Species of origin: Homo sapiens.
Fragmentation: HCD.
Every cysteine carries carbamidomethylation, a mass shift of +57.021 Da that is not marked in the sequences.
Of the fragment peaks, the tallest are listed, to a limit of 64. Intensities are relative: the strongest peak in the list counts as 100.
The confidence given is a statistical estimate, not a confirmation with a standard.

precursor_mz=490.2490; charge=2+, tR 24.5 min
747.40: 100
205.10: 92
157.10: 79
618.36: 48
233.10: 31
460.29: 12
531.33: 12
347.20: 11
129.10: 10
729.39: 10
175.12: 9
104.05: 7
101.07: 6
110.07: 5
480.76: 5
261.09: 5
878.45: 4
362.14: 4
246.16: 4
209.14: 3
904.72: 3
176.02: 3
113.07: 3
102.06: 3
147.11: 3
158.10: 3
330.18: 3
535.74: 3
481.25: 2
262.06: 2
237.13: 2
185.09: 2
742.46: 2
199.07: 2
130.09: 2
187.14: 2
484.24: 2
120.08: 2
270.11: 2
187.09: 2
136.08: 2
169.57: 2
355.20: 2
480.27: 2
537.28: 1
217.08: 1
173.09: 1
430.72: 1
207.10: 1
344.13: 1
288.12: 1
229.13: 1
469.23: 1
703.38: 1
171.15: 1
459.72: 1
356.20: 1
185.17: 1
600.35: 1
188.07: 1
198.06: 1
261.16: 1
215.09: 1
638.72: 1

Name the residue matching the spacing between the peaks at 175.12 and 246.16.
The difference is 71.04, which corresponds to alanine (A), residue mass 71.04.

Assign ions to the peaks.
175.12: y1
246.16: y2
347.20: y3
460.29: y4
531.33: y5
618.36: y6
747.40: y7
878.45: y8
233.10: b2
362.14: b3
229.13: y2-NH3
330.18: y3-NH3
600.35: y6-H2O
729.39: y7-H2O
430.72: y8-H2O 2+
215.09: b2-H2O
344.13: b3-H2O
205.10: a2
173.09: TA internal
199.07: ES-H2O internal
217.08: ES internal
261.09: ME internal
270.11: ESA-H2O internal
288.12: ESA internal
102.06: E immonium
104.05: M immonium

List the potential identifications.
TMESALTAR - near certain

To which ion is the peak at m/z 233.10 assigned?
It is b2 at m/z 233.10: the first 2 residues (TM), charge 1+.

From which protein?
Unconventional myosin-Ic (MYO1C, O00159), residues 35 to 43.

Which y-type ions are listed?
y1, y2, y3, y4, y5, y6, y7 and y8.